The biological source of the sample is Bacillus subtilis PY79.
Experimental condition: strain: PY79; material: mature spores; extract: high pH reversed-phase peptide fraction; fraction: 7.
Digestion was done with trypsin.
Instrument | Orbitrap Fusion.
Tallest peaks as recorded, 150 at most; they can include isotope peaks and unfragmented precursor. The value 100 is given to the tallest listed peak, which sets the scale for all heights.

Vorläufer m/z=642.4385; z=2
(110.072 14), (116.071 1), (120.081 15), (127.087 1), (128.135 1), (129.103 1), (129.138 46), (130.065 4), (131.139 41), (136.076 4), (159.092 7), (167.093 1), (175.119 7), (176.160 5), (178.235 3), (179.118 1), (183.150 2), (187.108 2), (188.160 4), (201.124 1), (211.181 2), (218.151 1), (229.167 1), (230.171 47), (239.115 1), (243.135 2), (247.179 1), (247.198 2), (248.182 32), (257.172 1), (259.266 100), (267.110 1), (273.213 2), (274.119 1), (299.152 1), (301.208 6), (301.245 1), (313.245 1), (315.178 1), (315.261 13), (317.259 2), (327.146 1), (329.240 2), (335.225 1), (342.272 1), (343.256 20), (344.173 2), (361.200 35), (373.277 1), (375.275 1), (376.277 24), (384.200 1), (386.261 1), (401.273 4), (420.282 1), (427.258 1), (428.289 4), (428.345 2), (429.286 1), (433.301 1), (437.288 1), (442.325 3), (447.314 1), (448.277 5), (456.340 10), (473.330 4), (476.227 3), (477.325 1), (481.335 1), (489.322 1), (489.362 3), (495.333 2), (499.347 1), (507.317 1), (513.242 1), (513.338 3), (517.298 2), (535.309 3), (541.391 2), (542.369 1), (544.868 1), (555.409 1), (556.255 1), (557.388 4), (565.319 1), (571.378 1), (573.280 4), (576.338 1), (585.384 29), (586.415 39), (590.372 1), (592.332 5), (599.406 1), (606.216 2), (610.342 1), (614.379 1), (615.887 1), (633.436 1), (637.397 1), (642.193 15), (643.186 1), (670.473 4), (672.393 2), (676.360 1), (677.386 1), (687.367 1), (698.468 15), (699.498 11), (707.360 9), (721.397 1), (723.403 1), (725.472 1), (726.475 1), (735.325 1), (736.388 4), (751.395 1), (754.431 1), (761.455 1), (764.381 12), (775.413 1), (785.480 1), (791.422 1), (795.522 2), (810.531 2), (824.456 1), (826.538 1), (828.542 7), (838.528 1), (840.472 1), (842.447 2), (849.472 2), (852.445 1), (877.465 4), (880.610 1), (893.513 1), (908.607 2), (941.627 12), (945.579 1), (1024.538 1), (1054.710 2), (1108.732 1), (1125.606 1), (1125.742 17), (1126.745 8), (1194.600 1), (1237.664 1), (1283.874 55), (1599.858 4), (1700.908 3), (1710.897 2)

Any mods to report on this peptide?
Yes. Present: a TMT 6/10/11-plex tag on the N-terminus and a TMT 6/10/11-plex tag on K7.

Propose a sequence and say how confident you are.
1. [TMT6plex]-IIELPIK[TMT6plex] (prob. 99%)

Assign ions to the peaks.
128.14,tag reporter
129.14,tag reporter
131.14,tag reporter
230.17,intact tag
315.26,a1
343.26,b1
376.28,y1
428.35,a2
456.34,b2
489.36,y2
557.39,a3
585.38,b3
586.42,y3
633.44,prec-H2O++
670.47,a4
698.47,b4
699.50,y4
795.52,b5
810.53,y5-H2O
828.54,y5
880.61,a6
908.61,b6
941.63,y6
1283.87,prec

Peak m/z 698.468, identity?
mz=698.468; ion=b4; description=the first 4 residues (IIEL), charge 1+